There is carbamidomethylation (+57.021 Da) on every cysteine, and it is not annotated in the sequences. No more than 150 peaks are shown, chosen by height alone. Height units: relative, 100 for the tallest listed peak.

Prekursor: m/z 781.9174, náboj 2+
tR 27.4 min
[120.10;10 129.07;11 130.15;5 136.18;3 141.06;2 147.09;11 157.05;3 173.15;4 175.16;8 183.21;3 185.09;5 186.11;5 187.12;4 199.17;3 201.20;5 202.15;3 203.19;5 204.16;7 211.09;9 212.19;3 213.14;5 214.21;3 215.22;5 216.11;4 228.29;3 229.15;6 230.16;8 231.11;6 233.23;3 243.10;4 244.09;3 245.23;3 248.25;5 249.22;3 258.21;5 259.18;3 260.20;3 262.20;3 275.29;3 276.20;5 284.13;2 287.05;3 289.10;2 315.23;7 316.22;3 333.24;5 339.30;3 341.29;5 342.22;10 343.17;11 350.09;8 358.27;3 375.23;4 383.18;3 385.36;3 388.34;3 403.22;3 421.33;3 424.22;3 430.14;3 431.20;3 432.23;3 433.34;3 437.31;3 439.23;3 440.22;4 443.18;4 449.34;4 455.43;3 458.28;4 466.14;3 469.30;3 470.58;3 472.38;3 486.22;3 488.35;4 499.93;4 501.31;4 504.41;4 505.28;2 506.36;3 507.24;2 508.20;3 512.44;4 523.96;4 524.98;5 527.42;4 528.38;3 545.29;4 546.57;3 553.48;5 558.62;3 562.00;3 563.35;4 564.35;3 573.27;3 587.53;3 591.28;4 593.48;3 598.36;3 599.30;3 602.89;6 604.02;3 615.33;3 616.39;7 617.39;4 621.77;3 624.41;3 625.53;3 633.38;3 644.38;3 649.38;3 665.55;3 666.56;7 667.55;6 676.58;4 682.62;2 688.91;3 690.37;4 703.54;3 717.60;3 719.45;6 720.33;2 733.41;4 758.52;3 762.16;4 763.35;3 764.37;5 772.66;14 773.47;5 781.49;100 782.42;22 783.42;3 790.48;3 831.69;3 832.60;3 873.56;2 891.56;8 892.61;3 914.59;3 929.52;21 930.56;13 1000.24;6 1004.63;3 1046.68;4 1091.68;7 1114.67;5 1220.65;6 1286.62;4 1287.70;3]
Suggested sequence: NDLESIELSSSIKK
Probability: 0.99
Modifications: none
Calculated monoisotopic mass: 1561.8199 Da
Error: +0.2 ppm
Intensity explained: 15%
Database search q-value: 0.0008
Protein: Mannitol-1-phosphate 5-dehydrogenase (mtlD, P57634)
Residues: 337-350
Order not fixed by the main ion series: N1-D2, E7-L8
Annotated peaks: 129.07 -> y1-H2O, 147.09 -> y1, 213.14 -> b2-NH3, 230.16 -> b2, 258.21 -> y2-NH3, 275.29 -> y2, 315.23 -> a3, 343.17 -> b3, 388.34 -> y3, 458.28 -> y4-NH3, 644.38 -> a6, 649.38 -> y6, 772.66 -> prec-H2O++, 873.56 -> y8-H2O, 891.56 -> y8, 892.61 -> y8 M+1, 1004.63 -> y9, 1091.68 -> y10, 1220.65 -> y11

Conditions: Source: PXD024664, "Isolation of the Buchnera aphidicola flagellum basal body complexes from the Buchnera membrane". Source organism: Buchnera aphidicola str. APS (Acyrthosiphon pisum). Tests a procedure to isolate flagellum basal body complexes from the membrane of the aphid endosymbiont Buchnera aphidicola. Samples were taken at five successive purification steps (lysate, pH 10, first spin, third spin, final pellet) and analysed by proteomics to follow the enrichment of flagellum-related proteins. Recorded for this sample: strain: APS (symbiont of Acyrthosiphon pisum); material: Buchnera cells isolated from pea aphids; host: Acyrthosiphon pisum line LSR1, 4th instar. The peptides come from proteins digested with trypsin. Instrument | Orbitrap Fusion. The fragment scans are low resolution (about ±0.5 m/z).